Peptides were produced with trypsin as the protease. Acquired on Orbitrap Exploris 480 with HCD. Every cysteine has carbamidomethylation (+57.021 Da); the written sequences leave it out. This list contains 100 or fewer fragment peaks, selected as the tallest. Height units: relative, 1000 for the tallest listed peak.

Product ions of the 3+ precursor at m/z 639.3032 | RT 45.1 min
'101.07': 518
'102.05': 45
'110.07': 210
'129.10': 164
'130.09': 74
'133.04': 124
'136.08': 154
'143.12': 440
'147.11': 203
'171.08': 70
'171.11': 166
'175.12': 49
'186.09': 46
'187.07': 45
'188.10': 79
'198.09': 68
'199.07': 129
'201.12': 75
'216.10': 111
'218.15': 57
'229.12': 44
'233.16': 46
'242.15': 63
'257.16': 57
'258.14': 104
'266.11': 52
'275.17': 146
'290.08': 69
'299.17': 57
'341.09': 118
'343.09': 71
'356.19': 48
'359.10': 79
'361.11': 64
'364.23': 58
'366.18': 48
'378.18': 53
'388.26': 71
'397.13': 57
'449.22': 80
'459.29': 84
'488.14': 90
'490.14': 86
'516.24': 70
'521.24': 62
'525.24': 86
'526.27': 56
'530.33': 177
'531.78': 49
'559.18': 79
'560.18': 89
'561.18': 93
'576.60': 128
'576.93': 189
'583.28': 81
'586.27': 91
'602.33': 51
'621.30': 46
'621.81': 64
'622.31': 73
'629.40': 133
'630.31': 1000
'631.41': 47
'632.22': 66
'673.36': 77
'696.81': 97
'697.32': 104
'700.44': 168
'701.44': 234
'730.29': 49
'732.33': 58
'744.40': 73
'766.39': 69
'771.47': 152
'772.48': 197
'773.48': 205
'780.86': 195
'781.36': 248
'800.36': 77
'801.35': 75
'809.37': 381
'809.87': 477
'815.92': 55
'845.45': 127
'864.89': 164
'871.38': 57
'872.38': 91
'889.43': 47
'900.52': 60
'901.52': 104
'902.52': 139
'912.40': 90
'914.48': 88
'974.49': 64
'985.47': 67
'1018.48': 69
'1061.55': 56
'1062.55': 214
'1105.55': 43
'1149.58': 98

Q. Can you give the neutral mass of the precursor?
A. The expression (m/z − 1.00728) × 3 evaluates to 1914.888 Da.

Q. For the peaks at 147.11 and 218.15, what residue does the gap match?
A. A difference of 71.04 is observed; it matches alanine (A), residue mass 71.04.

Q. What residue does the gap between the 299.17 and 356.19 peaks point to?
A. A residue mass of 57.02, that of glycine (G), matches the observed gap of 57.02.

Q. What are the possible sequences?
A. {"GLQGPADGDYDKLHACAK": 0.99}

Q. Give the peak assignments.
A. immonium Q = 101.07 | immonium H = 110.07 | y1-H2O = 129.10 | y1-NH3 = 130.09 | immonium C(cam) = 133.04 | immonium Y = 136.08 | a2 = 143.12 | y1 = 147.11 | b2 = 171.11 | y2-NH3 = 201.12 | y2 = 218.15 | b3 = 299.17 | b4 = 356.19 | y3 = 378.18 | y4 = 449.22 | y5 = 586.27 | b7-H2O = 621.30 | y12 2+ = 696.81 | y12 2+ isotope = 697.32 | y13 2+ = 732.33 | y14 2+ = 780.86 | y14 2+ isotope = 781.36 | y15-H2O 2+ = 800.36 | y15 2+ = 809.37 | y15 2+ isotope = 809.87 | y16-NH3 2+ = 864.89 | y9 = 1105.55
Probable co-eluting peptide: QSCEAAVAAIQK [z=2] - b2 = 216.10 | y2 = 275.17 | y3 = 388.26 | y4 = 459.29 | y5 = 530.33 | y6 = 629.40 | y8 = 771.47 | y9 = 900.52